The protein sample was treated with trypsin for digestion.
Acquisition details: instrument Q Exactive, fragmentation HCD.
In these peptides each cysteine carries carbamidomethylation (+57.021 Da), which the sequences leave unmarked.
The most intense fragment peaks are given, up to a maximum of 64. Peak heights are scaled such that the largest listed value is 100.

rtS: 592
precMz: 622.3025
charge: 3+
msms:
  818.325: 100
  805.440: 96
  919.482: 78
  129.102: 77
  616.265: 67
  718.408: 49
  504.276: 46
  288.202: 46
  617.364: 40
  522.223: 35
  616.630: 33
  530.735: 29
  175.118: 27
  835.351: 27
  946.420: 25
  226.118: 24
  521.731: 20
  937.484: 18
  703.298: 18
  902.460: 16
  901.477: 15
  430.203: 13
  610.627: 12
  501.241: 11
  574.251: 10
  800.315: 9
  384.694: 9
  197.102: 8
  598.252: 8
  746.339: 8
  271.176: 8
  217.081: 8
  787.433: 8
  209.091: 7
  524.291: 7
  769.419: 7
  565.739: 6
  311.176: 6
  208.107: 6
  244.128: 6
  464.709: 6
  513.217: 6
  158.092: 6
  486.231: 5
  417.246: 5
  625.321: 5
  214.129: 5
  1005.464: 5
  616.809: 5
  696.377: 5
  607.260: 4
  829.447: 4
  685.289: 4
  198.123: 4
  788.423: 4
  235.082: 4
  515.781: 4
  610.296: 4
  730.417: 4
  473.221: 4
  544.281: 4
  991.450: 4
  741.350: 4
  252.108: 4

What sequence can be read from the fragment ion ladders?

The 3+ precursor ion, m/z 622.3025, has neutral mass 1863.886 Da.

y series (read from the C-terminus; start 19.018, water plus a proton):
y1 175.118: +156.100 = R
y2 288.202: +113.084 = L/I
y3 417.246: +129.044 = E
y4 504.276: +87.030 = S
y5 617.364: +113.088 = L/I
y6 718.408: +101.044 = T
y7 805.440: +87.032 = S
y8 919.482: +114.042 = N
Going from the last y ion to the whole peptide (MH+): 945.41 = an open gap

We read the b series from the N-terminus, starting from a proton (1.007):
b2 214.129: +213.122 = possibly G + R, or N + V (order not shown)
b4 430.203: +216.074 = possibly D + T, or E + S (order not shown)
b5 501.241: +71.038 = A
b6 616.265: +115.024 = D
b7 703.298: +87.033 = S
b8 818.325: +115.027 = D
b9 946.420: +128.095 = K

What the steps support is [gap 213.122][gap 216.074]ADSDKNSTLSELR; they leave the rest open. Each L may be isoleucine.

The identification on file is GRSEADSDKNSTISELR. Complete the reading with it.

GR weighs 213.123, for the gap of 213.122.
SE weighs 216.075, for the gap of 216.074.
Calculated mass 1863.892 Da; observed 1863.886 Da.

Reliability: 0.99
Annotation:
b8: 818.33
y7: 805.44
y8: 919.48
b6: 616.27
y6: 718.41
y4: 504.28
y2: 288.20
y5: 617.36
b10-NH3++: 522.22
parent-NH3+++: 616.63
b10++: 530.74
y1: 175.12
b9: 946.42
b10-H2O++: 521.73
b7: 703.30
y8-NH3: 902.46
y8-H2O: 901.48
b4: 430.20
b5: 501.24
b11++: 574.25
b8-H2O: 800.32
b2-NH3: 197.10
b6-H2O: 598.25
y2-NH3: 271.18
int. SE: 217.08
y7-H2O: 787.43
y9++: 524.29
b11-NH3++: 565.74
y4-NH3++: 244.13
b9-H2O++: 464.71
y1-NH3: 158.09
y3: 417.25
y11++: 625.32
b2: 214.13
y11-NH3++: 616.81
b7-H2O: 685.29
y9-NH3++: 515.78